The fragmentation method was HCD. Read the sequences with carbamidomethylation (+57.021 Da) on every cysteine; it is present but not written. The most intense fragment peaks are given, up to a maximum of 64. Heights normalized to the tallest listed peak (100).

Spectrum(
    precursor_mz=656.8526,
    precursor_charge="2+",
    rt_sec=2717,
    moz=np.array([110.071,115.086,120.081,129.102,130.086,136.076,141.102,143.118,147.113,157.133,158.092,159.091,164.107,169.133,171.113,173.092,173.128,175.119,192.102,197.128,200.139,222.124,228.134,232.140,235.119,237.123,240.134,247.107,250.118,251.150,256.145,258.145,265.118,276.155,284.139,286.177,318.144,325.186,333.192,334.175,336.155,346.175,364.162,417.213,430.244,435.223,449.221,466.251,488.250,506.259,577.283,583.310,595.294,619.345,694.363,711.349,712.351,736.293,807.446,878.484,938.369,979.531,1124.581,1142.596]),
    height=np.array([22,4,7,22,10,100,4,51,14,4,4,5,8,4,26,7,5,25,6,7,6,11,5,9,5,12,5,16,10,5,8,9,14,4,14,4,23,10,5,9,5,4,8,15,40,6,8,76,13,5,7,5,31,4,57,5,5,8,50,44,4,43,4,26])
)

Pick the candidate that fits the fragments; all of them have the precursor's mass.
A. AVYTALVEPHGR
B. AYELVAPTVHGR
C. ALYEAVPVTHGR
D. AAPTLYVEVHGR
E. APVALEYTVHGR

Which one? A, AVYTALVEPHGR. Matched b and y ions per candidate: 14 for A, 2 for B, 2 for C, 3 for D and 2 for E.

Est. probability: 0.99
Fragment assignments: 175.119 is y1 | 232.140 is y2 | 466.251 is y4 | 595.294 is y5 | 694.363 is y6 | 807.446 is y7 | 878.484 is y8 | 979.531 is y9 | 1142.596 is y10 | 171.113 is b2 | 334.175 is b3 | 435.223 is b4 | 506.259 is b5 | 619.345 is b6 | 158.092 is y1-NH3 | 449.221 is y4-NH3 | 577.283 is y5-H2O | 1124.581 is y10-H2O | 417.213 is b4-H2O | 488.250 is b5-H2O | 143.118 is a2 | 173.092 is internal-TA | 235.119 is internal-PH | 237.123 is internal-YT-CO | 247.107 is internal-YT-H2O | 265.118 is internal-YT | 286.177 is internal-TAL | 318.144 is internal-YTA-H2O | 336.155 is internal-YTA | 364.162 is internal-EPH | 110.071 is imm(H) | 136.076 is imm(Y)